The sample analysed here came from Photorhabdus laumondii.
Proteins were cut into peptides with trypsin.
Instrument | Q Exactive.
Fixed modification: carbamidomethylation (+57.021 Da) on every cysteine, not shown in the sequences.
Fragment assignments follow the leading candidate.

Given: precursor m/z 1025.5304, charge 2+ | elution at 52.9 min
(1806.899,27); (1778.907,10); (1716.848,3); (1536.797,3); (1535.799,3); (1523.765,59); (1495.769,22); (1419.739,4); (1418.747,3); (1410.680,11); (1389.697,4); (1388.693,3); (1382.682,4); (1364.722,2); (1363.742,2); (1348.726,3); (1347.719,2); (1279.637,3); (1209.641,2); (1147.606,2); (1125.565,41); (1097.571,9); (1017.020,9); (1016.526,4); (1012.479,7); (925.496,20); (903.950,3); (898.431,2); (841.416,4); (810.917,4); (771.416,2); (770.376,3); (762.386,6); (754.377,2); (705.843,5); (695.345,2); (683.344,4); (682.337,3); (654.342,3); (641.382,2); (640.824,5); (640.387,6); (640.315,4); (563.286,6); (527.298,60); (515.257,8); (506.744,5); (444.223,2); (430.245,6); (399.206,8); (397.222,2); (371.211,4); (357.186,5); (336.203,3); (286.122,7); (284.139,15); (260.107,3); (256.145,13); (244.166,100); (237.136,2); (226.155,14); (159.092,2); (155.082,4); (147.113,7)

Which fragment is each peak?
147.113 y1, 244.166 y2, 430.245 y3, 527.298 y4, 640.387 y5, 771.416 y6, 925.496 y8, 1209.641 y12, 1535.799 y16, 357.186 b3, 444.223 b4, 515.257 b5, 683.344 b7, 770.376 b8, 841.416 b9, 898.431 b10, 1012.479 b12, 506.744 b12(2+), 1125.565 b13, 563.286 b13(2+), 1279.637 b15, 1410.680 b16, 705.843 b16(2+), 1523.765 b17, 762.386 b17(2+), 810.917 b18(2+), 1806.899 b19, 903.950 b19(2+), 226.155 y2-H2O, 1097.571 a13, 1382.682 a16, 1495.769 a17, 1778.907 a19, 1016.526 prec-H2O(2+), 1017.020 prec-NH3(2+), 155.082 int. PG, 256.145 int. PW-CO, 284.139 int. PW, 286.122 int. PGM, 397.222 int. LPW, 399.206 int. LPGM, 682.337 int. PGMLPW, 159.092 Imm-W, 641.382 y5 iso1, 1536.797 y16 iso1

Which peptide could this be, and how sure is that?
{"RAESAPASAGGGLPGMLPWPK": 0.99}

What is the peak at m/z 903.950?
The ion at m/z 903.950 is b19(2+), corresponding to the first 19 residues (RAESAPASAGGGLPGMLPW), charge 2+.

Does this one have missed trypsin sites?
Missed sites: 1, after R1.